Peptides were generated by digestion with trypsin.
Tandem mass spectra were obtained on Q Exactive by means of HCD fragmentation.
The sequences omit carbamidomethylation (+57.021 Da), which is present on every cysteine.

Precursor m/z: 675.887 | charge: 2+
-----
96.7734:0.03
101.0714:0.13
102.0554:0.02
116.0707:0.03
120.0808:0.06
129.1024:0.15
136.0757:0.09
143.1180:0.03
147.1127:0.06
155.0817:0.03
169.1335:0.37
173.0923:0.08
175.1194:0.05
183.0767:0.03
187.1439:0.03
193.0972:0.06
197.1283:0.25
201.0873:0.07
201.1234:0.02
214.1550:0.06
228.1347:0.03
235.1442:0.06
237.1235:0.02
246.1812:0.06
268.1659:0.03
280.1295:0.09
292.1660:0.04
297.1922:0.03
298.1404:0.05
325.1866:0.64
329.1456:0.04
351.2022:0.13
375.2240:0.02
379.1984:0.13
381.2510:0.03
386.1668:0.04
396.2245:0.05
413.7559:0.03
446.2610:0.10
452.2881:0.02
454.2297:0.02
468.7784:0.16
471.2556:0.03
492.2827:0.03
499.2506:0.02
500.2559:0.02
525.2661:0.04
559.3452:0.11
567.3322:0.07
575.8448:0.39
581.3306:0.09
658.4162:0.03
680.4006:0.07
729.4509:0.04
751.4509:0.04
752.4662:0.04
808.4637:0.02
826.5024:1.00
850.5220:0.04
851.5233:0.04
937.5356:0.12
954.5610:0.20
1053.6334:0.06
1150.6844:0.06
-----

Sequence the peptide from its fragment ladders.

With m/z 675.887 and charge 2+, the precursor has a neutral mass of 1349.759 Da.

The y-ion series, read from the C-terminus, with a start of 19.018 (water plus a proton):
y1 147.1127: +128.0949 = K
y2 246.1812: +99.0685 = V
y3 375.2240: +129.0428 = E
y4 446.2610: +71.0370 = A
y5 559.3452: +113.0842 = L/I
y6 658.4162: +99.0710 = V
y7 729.4509: +71.0347 = A
y8 826.5024: +97.0515 = P
y9 954.5610: +128.0586 = Q
y10 1053.6334: +99.0724 = V
y11 1150.6844: +97.0510 = P
From the last y ion up to MH+: 200.08 = possibly A + E

b series, read from the N-terminus, beginning at a proton (1.007):
b2 201.0873: +200.0800 = possibly A + E
b3 298.1404: +97.0531 = P
b5 525.2661: +227.1257 = possibly A + R, or L/I + N, or Q + V

What the steps support is <gap 200.0800>PVQPAVLAEVK; they leave the rest open. Each L may be isoleucine.

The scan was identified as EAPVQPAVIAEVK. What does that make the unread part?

The gap of 200.0800 is EA, calculated 200.080.
Total: 1349.755 Da calculated, 1349.759 Da from the precursor.

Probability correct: 99%
Ions assigned: 101.0714 (immonium Q), 102.0554 (a1), 129.1024 (y1-H2O), 147.1127 (y1), 169.1335 (internal PV-CO), 173.0923 (a2), 183.0767 (b2-H2O), 197.1283 (internal PV), 201.0873 (b2), 228.1347 (internal VQ), 246.1812 (y2), 268.1659 (internal APV), 280.1295 (b3-H2O), 298.1404 (b3), 325.1866 (internal PVQ), 375.2240 (y3), 379.1984 (b4-H2O), 381.2510 (internal PAVI), 396.2245 (internal APVQ), 413.7559 (y8 2+), 446.2610 (y4), 452.2881 (internal PAVIA), 468.7784 (y9-H2O 2+), 525.2661 (b5), 559.3452 (y5), 567.3322 (y11-NH3 2+), 575.8448 (y11 2+), 581.3306 (internal PAVIAE), 658.4162 (y6), 729.4509 (y7), 826.5024 (y8), 937.5356 (y9-NH3), 954.5610 (y9), 1053.6334 (y10), 1150.6844 (y11)